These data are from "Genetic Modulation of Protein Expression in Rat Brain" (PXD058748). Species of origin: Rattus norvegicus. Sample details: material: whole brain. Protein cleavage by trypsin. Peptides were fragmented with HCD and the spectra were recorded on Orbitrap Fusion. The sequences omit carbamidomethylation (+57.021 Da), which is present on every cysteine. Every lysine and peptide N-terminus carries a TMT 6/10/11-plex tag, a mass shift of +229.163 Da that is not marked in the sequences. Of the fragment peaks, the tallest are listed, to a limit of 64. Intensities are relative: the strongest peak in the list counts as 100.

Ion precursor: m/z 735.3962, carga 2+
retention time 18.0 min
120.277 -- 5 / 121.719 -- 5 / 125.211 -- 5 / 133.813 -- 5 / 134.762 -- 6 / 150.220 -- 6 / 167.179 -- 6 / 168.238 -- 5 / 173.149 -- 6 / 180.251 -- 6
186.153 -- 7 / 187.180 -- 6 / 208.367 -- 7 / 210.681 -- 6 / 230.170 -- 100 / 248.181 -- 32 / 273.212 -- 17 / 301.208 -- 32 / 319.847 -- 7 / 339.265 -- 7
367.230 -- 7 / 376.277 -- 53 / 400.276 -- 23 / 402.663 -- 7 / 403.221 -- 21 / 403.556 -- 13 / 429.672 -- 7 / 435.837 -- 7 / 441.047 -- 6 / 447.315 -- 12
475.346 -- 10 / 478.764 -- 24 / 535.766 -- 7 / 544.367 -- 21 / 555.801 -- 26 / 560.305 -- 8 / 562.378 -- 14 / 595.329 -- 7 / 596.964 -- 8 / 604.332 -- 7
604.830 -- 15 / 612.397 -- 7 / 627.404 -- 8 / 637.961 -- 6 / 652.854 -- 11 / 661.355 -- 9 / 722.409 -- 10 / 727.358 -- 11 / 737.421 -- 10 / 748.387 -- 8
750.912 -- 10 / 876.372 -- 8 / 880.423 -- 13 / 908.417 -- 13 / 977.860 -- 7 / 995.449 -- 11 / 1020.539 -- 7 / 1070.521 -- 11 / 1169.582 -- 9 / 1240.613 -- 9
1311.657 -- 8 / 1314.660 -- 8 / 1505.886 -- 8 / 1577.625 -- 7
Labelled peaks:
230.170 → whole tag
273.212 → a1
301.208 → b1
376.277 → y1
400.276 → b2
475.346 → y2
535.766 → y7 2+
544.367 → y3-H2O
560.305 → b3
562.378 → y3
661.355 → b4
722.409 → y4
748.387 → b5
880.423 → a6
908.417 → b6
995.449 → b7
1070.521 → y7
1169.582 → y8
Potential peptides:
#1 AVCTSCSVK | confident, 99%
PTMs: only the fixed ones
Formula: C55[13C]8H110N14[15N]2O19S2
Precursor mass error: -0.4 ppm
Cleavages seen: 8 of 8
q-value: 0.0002
Taxon: Rattus norvegicus
Order not fixed by the main ion series: none